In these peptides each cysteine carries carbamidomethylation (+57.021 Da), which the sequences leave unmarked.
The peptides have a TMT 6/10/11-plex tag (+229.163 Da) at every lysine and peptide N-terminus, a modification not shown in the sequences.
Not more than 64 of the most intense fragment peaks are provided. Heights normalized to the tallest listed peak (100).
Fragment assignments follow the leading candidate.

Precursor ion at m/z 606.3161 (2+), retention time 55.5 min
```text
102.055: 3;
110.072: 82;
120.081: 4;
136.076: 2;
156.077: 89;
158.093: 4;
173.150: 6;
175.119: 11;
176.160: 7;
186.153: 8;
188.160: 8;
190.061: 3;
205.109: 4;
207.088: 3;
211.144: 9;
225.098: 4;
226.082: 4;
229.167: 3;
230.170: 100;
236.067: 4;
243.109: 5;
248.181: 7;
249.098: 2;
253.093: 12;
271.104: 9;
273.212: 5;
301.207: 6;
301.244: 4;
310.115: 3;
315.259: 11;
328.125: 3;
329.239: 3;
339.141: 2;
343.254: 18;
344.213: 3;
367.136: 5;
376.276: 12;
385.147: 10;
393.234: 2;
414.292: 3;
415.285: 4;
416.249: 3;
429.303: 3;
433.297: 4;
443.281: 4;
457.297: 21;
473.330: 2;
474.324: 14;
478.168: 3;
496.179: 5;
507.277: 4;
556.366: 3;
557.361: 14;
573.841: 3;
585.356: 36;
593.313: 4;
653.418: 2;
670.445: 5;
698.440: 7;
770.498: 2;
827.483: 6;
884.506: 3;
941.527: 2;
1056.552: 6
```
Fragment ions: y1 +H at 156.077 | y2 +D at 271.104 | y3 +G at 328.125 | y4 +G at 385.147 | b1 +L at 343.254 | b2 +N at 457.297 | b3 +Q at 585.356 | b4 +I at 698.440 | b5 +E at 827.483 | b6 +G at 884.506 | b7 +G at 941.527 | b8 +D at 1056.552 | y2-H2O at 253.093 | y3-H2O at 310.115 | y4-H2O at 367.136 | y5-H2O at 496.179 | a1 at 315.259 | a2 at 429.303 | a3 at 557.361 | a4 at 670.445 | int(NQ) at 243.109 | immonium E at 102.055 | immonium H at 110.072 | cleaved tag at 230.170
Leading candidate: LNQIEGGDH (very high, 99%)
Modified residues: only the fixed ones; Monoisotopic mass: 1210.6145 Da; Explained intensity: 71%; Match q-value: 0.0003; Protein: Uncharacterized protein (EHUX00137_LOCUS43899, R1D6F5); Protein's organism: Emiliania huxleyi; Measured neutral mass: 1210.618 Da; Order not shown by the fragments: none

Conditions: Sample organism: Emiliania huxleyi. Enzyme used for proteolysis: trypsin. Spectra from Q Exactive HF, fragmentation method HCD.